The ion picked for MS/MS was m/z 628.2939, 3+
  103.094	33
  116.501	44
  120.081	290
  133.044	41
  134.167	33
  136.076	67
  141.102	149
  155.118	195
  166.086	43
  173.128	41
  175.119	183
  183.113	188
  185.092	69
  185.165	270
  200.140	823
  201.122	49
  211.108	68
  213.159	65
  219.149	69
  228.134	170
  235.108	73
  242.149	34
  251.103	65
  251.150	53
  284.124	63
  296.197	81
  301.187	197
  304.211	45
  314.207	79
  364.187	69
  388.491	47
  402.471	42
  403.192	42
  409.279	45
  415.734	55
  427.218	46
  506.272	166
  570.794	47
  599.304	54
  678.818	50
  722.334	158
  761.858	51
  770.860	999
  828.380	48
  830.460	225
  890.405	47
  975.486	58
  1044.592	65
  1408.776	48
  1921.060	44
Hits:
* NIDPSC[Carbamidomethyl]GFGSWRPSFR [probable, 90%]
Formula: C83H119N25O24S | Intensity explained: 54% | Bonds covered: 6 of 15 | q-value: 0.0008 | Observed mass: 1881.860 Da | Peptide ends: one end was not made by the enzyme | Order not shown by the fragments: N1-I2, C6-R12, P13-F15
Matched peaks: 175.119 = y1 +R; 506.272 = y4 +PSF; 678.818 = y11++; 722.334 = y12++ +S; 770.860 = y13++ +P; 828.380 = y14++ +D; 228.134 = b2 +NI; 975.486 = y8-NH3; 761.858 = y13-H2O++; 211.108 = b2-NH3; 200.140 = a2; 185.092 = int. PS; 235.108 = int. SF; 120.081 = imm F; 133.044 = imm C(cam)

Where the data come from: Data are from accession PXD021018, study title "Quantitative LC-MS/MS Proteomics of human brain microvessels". The material is from Homo sapiens. Conditions of this sample: material: brain microvessels; extract: tryptic peptides (FASP). Enzyme: trypsin. For these measurements the instrument was Q Exactive HF and fragmentation was done by HCD.